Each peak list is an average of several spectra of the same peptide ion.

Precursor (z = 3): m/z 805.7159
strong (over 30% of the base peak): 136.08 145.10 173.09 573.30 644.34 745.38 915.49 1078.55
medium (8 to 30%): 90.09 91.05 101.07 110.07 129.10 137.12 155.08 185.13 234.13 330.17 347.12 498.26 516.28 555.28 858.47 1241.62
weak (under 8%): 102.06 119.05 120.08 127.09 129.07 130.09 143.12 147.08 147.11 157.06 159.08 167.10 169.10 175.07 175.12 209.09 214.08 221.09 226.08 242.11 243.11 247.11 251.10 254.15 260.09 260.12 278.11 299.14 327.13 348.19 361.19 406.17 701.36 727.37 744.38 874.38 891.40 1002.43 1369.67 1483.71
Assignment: TASSGDYNK(+8.01)NQYYGITAGPAYR(+10.01) (prob. 99%)
Molecular formula: C93[13C]12H153N23[15N]6O36 | Calculated mass: 2414.1258 Da | Intensity explained: 74% | Backbone bonds with an ion: 14 of 21 | Source protein: Outer membrane protein X (ompX, P0A917) | Position in protein: 74-95
Annotation:
imm Q 101.07
AG internal 129.07
imm Y 136.08
a2 145.10
SS-28 internal 147.08
b2-18 155.08
SS-18 internal 157.06
AS internal 159.08
PA internal 169.10
b2 173.09
SS internal 175.07
y1 185.13
YG internal 221.09
b3-18 242.11
NQ internal 243.11
SGD internal 260.09
b3 260.12
YN internal 278.11
YY-28 internal 299.14
YY internal 327.13
SSGD internal 347.12
y2 348.19
NQY internal 406.17
y4 516.28
y5 573.30
y6 644.34
y7 745.38
y8 858.47
y9 915.49
y10 1078.55
y11 1241.62
y12 1369.67
y13 1483.71

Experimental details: The biological source of the sample is Escherichia coli. The peptide ions were fragmented by HCD.